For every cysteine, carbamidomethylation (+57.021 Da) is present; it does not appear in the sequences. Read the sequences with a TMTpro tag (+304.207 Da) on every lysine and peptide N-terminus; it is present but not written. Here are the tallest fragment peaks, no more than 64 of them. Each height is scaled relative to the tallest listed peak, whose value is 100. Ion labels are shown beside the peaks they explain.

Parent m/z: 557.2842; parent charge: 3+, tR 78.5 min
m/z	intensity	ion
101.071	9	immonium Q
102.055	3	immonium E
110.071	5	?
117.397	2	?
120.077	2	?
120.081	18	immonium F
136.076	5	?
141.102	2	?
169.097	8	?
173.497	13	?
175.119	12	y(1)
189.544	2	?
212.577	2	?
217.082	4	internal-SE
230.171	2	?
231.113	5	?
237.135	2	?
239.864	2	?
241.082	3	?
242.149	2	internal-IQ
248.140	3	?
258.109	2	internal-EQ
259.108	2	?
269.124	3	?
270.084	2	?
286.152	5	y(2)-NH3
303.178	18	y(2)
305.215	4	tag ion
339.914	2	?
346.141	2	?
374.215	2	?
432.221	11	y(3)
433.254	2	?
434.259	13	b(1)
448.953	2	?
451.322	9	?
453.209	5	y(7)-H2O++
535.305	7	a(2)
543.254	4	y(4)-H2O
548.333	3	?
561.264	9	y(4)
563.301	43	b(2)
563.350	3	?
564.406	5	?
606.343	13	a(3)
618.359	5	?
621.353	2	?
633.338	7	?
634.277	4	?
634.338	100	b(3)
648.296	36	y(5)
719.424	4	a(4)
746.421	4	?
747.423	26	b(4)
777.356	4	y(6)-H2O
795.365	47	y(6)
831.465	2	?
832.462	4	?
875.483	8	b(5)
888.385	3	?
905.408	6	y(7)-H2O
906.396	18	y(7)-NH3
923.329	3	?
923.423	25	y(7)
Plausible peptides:
#1 EEAIQFSEEQR	high
Modified residues: only the fixed ones; Theoretical neutral mass: 1668.8280 Da; Error: +1.7 ppm; Bonds covered: 10 of 10; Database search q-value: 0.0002; Protein match: X-ray repair cross-complementing protein 5 (Xrcc5, P27641); Organism: Mus musculus; Residues whose order the peaks leave open: none

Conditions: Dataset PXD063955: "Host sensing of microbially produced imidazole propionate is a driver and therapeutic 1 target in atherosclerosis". The sample under study is from Mus musculus. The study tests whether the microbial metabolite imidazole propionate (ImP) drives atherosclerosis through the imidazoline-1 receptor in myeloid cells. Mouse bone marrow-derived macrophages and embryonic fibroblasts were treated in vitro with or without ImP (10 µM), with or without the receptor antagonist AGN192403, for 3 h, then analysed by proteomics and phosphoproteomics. The digestion used trypsin. The instrument in this experiment was Orbitrap Fusion; ions were fragmented by HCD.